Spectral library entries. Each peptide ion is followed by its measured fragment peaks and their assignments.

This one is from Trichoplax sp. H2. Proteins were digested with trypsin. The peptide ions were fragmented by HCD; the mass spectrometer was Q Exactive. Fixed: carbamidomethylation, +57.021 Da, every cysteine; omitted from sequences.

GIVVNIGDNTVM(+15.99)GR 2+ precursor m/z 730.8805
BEGIN PEAKS
- 1411.482 | 9
- 1241.484 | 9
- 1191.557 | 12
- 1092.505 | 36 = y10
- 1028.505 | 14 = y10-CH4SO
- 978.449 | 11
- 865.380 | 81 = y8
- 801.389 | 48
- 693.333 | 11 = y6
- 677.813 | 8
- 636.346 | 7
- 466.265 | 9 = b5-NH3
- 411.295 | 8
- 379.174 | 9 = y3
- 367.198 | 12
- 315.163 | 7 = int(NTV)
- 313.186 | 10 = int(VVN)
- 298.213 | 8
- 270.181 | 100 = b3
- 232.140 | 8 = y2
- 225.159 | 34
- 214.118 | 14 = int(VN)
- 202.081 | 8
- 200.139 | 11
- 185.127 | 8
- 171.149 | 9
- 171.112 | 47 = b2
- 143.117 | 42 = a2
- 140.395 | 6
- 136.075 | 14
- 129.102 | 15
- 118.990 | 7
- 118.851 | 6
END PEAKS
Assignment confidence: 99%

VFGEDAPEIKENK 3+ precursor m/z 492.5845
BEGIN PEAKS
- 857.468 | 7 = y7
- 757.399 | 6
- 644.382 | 4
- 631.368 | 4 = y5
- 615.307 | 4 = y11²⁺
- 613.299 | 7
- 518.298 | 4 = y4
- 476.259 | 3
- 466.234 | 5
- 429.240 | 14 = y7²⁺
- 404.225 | 5
- 397.207 | 3
- 379.206 | 5
- 373.129 | 3
- 345.140 | 5
- 340.186 | 6 = int(PEI)
- 302.098 | 24 = int(GED)
- 261.154 | 3 = y2
- 258.107 | 3
- 247.143 | 6 = b2
- 228.132 | 5
- 227.101 | 7 = int(PE)
- 219.149 | 44 = a2
- 213.086 | 4
- 211.109 | 3
- 205.094 | 4 = int(FG)
- 203.120 | 16
- 201.123 | 7
- 200.138 | 20
- 200.102 | 5
- 199.180 | 4
- 187.106 | 3
- 187.071 | 18 = int(GE)
- 186.086 | 6
- 185.128 | 3
- 183.112 | 4
- 180.102 | 7
- 175.119 | 13
- 159.076 | 12 = int(GE-CO)
- 158.094 | 3
- 147.112 | 26 = y1
- 141.102 | 4
- 141.066 | 7
- 136.075 | 14
- 130.086 | 20 = y1-NH3
- 129.102 | 47 = y1-H2O
- 120.081 | 100 = immonium F
- 110.071 | 17
- 104.053 | 5
- 102.055 | 13 = immonium E
END PEAKS
Assignment confidence: 99%

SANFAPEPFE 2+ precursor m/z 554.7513
BEGIN PEAKS
- 940.447 | 33
- 793.382 | 35
- 717.323 | 8 = b7
- 700.294 | 4 = b7-NH3
- 689.315 | 5 = y6
- 678.358 | 24
- 661.343 | 9
- 618.277 | 12 = y5
- 565.271 | 28
- 548.269 | 9
- 519.256 | 16
- 491.223 | 20 = b5
- 474.202 | 10 = b5-NH3
- 473.234 | 3
- 471.227 | 3 = int(PEPF)
- 446.201 | 11
- 428.190 | 3
- 420.185 | 14 = b4
- 418.204 | 12
- 402.178 | 4 = b4-H2O
- 392.181 | 100 = y3
- 374.172 | 3 = y3-H2O
- 360.154 | 21
- 333.155 | 12 = int(ANF)
- 330.091 | 3
- 324.154 | 14 = int(PEP)
- 299.137 | 7
- 295.129 | 36 = y2
- 289.161 | 15
- 288.135 | 4
- 277.119 | 3 = y2-H2O
- 273.119 | 27 = b3
- 262.117 | 9 = int(NF)
- 261.971 | 3
- 245.128 | 74 = int(PF)
- 234.123 | 11 = int(NF-CO)
- 233.164 | 9
- 227.102 | 22 = int(PE)
- 217.133 | 85 = int(PF-CO)
- 217.099 | 3
- 201.123 | 4
- 199.108 | 10 = int(PE-CO)
- 186.088 | 4 = int(AN)
- 185.165 | 10
- 185.092 | 4
- 175.119 | 11
- 169.097 | 32
- 159.112 | 3
- 159.076 | 20 = b2
- 148.060 | 59 = y1
- 143.118 | 5
- 141.102 | 52
- 136.076 | 13
- 131.081 | 18 = a2
- 130.050 | 21 = y1-H2O
- 129.102 | 14
- 120.081 | 98 = immonium F
- 110.071 | 3
- 102.055 | 21 = immonium E
- 96.759 | 10
- 87.056 | 40 = immonium N
- 86.097 | 73
- 84.081 | 9
- 84.045 | 20 = immonium E-H2O
END PEAKS
Assignment confidence: 99%

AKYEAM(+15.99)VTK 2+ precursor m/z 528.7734
BEGIN PEAKS
- 857.406 | 13 = y7
- 793.407 | 12 = y7-CH4SO
- 694.344 | 5 = y6
- 683.334 | 1
- 682.836 | 1
- 630.341 | 3 = y6-CH4SO
- 565.298 | 5 = y5
- 501.302 | 3 = y5-CH4SO
- 496.774 | 3 = precursor-CH4SO²⁺
- 493.253 | 4 = y8²⁺
- 461.254 | 1 = y8-CH4SO²⁺
- 363.203 | 4 = b3
- 320.159 | 3
- 248.160 | 5 = y2
- 219.079 | 1
- 200.139 | 14 = b2
- 191.085 | 2
- 183.113 | 3 = b2-NH3
- 155.118 | 2
- 147.113 | 5 = y1
- 143.082 | 5
- 136.075 | 1 = immonium Y
- 130.086 | 3 = y1-NH3
- 129.102 | 100 = y1-H2O
- 110.071 | 1
- 96.756 | 1
- 84.081 | 15 = immonium K-NH3
END PEAKS
Assignment confidence: 99%

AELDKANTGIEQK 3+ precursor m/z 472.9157
BEGIN PEAKS
- 988.536 | 3 = y9
- 860.447 | 13 = y8
- 797.401 | 6
- 789.406 | 11 = y7
- 710.370 | 6
- 675.363 | 8 = y6
- 664.342 | 6 = y12-H2O²⁺
- 625.327 | 3
- 611.304 | 14 = b6-NH3
- 608.830 | 19 = y11²⁺
- 599.817 | 6 = y11-H2O²⁺
- 574.322 | 14 = y5
- 552.288 | 15 = y10²⁺
- 543.282 | 5 = y10-H2O²⁺
- 517.296 | 3 = y4
- 502.279 | 6
- 494.774 | 20 = y9²⁺
- 455.221 | 6
- 440.727 | 4
- 428.248 | 5 = int(LDKA)
- 410.239 | 5
- 404.210 | 9 = y3
- 390.200 | 14
- 386.202 | 11 = y3-H2O
- 381.213 | 6
- 369.176 | 3
- 357.211 | 3 = int(LDK)
- 275.171 | 14 = y2
- 258.144 | 20 = y2-NH3
- 257.160 | 8 = y2-H2O
- 244.130 | 9 = int(DK)
- 240.134 | 5
- 240.098 | 3
- 235.074 | 6
- 231.097 | 3
- 226.118 | 12
- 225.122 | 2
- 218.149 | 6
- 215.138 | 3
- 207.079 | 5
- 201.122 | 3
- 201.087 | 47 = b2
- 200.139 | 2 = int(KA)
- 197.128 | 3
- 183.112 | 3
- 175.118 | 9
- 173.092 | 100 = a2
- 171.148 | 2
- 159.076 | 2 = int(TG)
- 155.081 | 35
- 147.113 | 28 = y1
- 143.117 | 3
- 138.054 | 5
- 136.075 | 10
- 130.086 | 16 = y1-NH3
- 129.112 | 2
- 129.102 | 78 = y1-H2O
- 129.065 | 5
- 127.086 | 2
- 120.081 | 8
- 110.071 | 3
- 110.060 | 6
- 102.055 | 36 = immonium E
- 101.071 | 6 = immonium Q
END PEAKS
Assignment confidence: 99%